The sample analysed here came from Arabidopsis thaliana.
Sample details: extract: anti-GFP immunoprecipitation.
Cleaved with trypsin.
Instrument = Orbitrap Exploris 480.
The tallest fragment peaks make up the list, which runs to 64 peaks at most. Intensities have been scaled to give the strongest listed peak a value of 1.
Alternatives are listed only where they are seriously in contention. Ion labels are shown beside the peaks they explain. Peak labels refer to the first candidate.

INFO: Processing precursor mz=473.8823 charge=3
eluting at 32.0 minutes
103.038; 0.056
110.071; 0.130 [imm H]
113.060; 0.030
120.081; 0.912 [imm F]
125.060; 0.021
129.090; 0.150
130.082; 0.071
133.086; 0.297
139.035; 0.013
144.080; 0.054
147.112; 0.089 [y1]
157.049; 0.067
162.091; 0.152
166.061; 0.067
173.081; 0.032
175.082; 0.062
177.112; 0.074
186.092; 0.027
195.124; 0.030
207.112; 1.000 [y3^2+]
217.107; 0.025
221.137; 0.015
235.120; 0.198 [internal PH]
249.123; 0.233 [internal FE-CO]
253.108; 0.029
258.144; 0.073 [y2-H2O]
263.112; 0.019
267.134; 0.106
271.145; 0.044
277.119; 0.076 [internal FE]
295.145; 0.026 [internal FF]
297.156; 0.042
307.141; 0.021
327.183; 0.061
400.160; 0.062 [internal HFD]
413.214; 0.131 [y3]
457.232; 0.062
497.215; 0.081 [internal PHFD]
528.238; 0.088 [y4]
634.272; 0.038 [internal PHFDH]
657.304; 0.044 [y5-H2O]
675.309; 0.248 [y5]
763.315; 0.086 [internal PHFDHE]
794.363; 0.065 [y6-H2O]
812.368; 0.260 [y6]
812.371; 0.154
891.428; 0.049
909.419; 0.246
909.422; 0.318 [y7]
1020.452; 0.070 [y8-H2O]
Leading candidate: SFFEPHFDHEK 0.99
Modifications: none | Elemental formula: C67H86N16O19 | Theoretical neutral mass: 1418.6255 Da | Mass error: -0.3 ppm | Intensity explained: 67% | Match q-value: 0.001 | Stretches of unproven order: S1-E4, H9-E10